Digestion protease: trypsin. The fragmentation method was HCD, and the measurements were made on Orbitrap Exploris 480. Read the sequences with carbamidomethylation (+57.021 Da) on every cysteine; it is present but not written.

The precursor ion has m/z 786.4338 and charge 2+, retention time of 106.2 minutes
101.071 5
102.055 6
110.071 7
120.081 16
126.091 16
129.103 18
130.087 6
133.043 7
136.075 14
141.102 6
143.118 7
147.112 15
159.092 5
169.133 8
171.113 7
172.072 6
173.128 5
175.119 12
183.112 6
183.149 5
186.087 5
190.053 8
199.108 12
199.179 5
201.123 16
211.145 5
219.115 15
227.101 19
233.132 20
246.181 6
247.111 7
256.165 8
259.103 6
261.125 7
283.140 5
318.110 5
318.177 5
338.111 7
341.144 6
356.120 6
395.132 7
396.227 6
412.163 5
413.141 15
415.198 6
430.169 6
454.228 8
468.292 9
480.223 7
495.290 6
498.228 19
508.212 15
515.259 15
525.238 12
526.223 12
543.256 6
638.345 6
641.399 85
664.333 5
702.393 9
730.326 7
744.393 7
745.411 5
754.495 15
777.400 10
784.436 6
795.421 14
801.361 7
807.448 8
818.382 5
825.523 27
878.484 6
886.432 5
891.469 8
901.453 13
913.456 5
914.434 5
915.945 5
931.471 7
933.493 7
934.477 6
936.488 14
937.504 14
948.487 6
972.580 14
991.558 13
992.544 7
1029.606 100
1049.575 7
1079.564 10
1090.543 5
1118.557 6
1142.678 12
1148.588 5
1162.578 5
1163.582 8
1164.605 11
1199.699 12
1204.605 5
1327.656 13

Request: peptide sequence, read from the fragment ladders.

Since the precursor at m/z 786.4338 has charge 2+, its neutral mass is 1570.853 Da.

y ladder (C-terminus first), start = water + proton (19.018):
y1 147.112: +128.094 = K
y2 246.181: +99.069 = V
y 641.399: +395.218 = a stretch that the mass alone does not identify
y 754.495: +113.096 = L/I
y 825.523: +71.028 = A
y 972.580: +147.057 = F
y 1029.606: +57.026 = G
y 1142.678: +113.072 = L/I
y 1199.699: +57.021 = G
Remainder from the last y ion to MH+: 372.16 = a mass that would fit W + W

For the b series, read from the N-terminus and start from a proton (1.007):
b 172.072: +171.065 = perhaps G + N (order unknown)
b 259.103: +87.031 = S
b 430.169: +171.066 = perhaps G + N (order unknown)
b 543.256: +113.087 = L/I
b 818.382: +275.126 = perhaps F + Q, or K + M(+15.99) (order unknown)
b 931.471: +113.089 = L/I

b 259.103 plus y 1199.699 differs from the neutral mass plus two protons by 114.07 = N

The steps fix [gap 171.065]SNGLGFAL[gap 395.218]VK, where a mass stands for residues that they leave open. I and L are not distinguished.

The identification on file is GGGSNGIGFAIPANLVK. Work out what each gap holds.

171.065 = GGG (calculated 171.064)
395.218 = PANL (calculated 395.217)
Calculated mass 1570.847 Da; observed 1570.853 Da.

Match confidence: confident, 99%
Identified fragments: 147.112: y(1); 246.181: y(2); 641.399: y(6); 754.495: y(7); 825.523: y(8); 972.580: y(9); 1029.606: y(10); 1142.678: y(11); 1199.699: y(12); 172.072: b(3); 259.103: b(4); 430.169: b(6); 543.256: b(7); 818.382: b(10); 931.471: b(11); 129.103: y(1)-H2O; 130.087: y(1)-NH3; 356.120: b(5)-NH3; 412.163: b(6)-H2O; 413.141: b(6)-NH3; 525.238: b(7)-H2O; 526.223: b(7)-NH3; 730.326: b(9)-NH3; 801.361: b(10)-NH3; 913.456: b(11)-H2O; 914.434: b(11)-NH3; 515.259: a(7); 283.140: internal PAN; 396.227: internal IPAN; 495.290: internal PANLV; 120.081: F immonium
Probable co-eluting peptide: M[+15.9949]VYDSFIAYPVPR, 2+, precursor 787.38. Ions: 175.119: y(1); 247.111: b(2); 468.292: y(4); 702.393: y(6); 1049.575: y(9); 1164.605: y(10)